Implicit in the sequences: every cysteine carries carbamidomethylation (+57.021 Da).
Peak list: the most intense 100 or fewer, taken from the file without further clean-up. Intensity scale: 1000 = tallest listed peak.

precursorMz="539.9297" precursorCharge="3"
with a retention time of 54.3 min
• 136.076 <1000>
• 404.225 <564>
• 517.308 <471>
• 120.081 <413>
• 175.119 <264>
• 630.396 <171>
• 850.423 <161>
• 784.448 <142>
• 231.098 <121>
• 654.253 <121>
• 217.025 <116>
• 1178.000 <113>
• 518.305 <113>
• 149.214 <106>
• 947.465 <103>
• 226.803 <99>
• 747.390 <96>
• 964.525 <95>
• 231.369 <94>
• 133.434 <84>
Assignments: y1 at 175.119, y3 at 404.225, y4 at 517.308, y5 at 630.396, y8 at 964.525, b5 at 654.253, Imm-F at 120.081, Imm-Y at 136.076
Matches:
1. FDNNYYGNLLTQR (confidence 90%)
Matched intensity: 70%
Protein match: Peroxidase (OLEA9_A000398, A0A8S0QYF1)
Order not shown by the fragments: F1-Y5, Y6-N8, T11-Q12

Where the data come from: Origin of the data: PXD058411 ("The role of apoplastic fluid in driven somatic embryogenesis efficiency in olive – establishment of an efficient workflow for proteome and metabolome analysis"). The biological material was derived from Olea europaea subsp. europaea. Sample conditions: strain: cultivar Galega vulgar, embryogenic line; material: conditioned culture medium (secretome). The peptides come from proteins digested with trypsin. Mass spectrometer: Orbitrap Exploris 240.